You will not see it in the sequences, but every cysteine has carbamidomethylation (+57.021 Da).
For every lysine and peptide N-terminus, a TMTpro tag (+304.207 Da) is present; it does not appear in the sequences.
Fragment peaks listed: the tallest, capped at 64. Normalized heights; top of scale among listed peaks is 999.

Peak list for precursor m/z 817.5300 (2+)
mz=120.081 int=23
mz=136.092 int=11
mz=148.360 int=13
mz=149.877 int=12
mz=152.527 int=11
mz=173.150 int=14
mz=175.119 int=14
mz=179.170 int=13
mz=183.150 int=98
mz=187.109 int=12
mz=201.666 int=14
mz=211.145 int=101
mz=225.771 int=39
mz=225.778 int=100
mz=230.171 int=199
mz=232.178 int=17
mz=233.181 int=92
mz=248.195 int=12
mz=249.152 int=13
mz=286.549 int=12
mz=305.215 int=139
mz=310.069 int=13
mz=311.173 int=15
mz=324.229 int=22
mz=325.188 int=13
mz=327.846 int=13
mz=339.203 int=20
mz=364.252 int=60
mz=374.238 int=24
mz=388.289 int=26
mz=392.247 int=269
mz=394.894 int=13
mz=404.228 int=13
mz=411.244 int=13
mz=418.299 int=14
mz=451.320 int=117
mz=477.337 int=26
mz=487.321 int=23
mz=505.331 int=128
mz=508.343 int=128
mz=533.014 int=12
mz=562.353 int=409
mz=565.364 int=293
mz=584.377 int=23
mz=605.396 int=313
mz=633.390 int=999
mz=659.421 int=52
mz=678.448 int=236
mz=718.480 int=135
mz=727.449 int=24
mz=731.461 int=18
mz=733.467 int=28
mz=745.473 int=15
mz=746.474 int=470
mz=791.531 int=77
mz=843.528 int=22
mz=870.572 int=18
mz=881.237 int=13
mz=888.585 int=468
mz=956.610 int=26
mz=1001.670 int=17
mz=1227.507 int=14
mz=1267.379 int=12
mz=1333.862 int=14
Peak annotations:
int(IP-28): 183.150
int(IP): 211.145
tag ion: 305.215
int(IPI): 324.229
int(GAIP): 339.203
a1: 364.252
b1: 392.247
y1: 451.320
a2: 477.337
b2-18: 487.321
b2: 505.331
y2: 508.343
b3: 562.353
y3: 565.364
a4: 605.396
b4: 633.390
y4: 678.448
a5: 718.480
b5: 746.474
y5: 791.531
b6: 843.528
y6: 888.585
b7: 956.610
y7: 1001.670
Candidates:
  SLGAIPILGGK 0.99
Elemental formula: C63[13C]14H134N14[15N]4O19
Monoisotopic mass: 1633.0424 Da
Error: +1.9 ppm
Bond coverage: 10 of 10
Measured neutral mass: 1633.045 Da
Residues the ladder does not order: none

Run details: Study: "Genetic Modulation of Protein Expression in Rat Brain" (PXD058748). Derived from Rattus norvegicus. The sample: material: whole brain. Digestion enzyme: trypsin. Fragmentation: HCD; instrument: Orbitrap Fusion.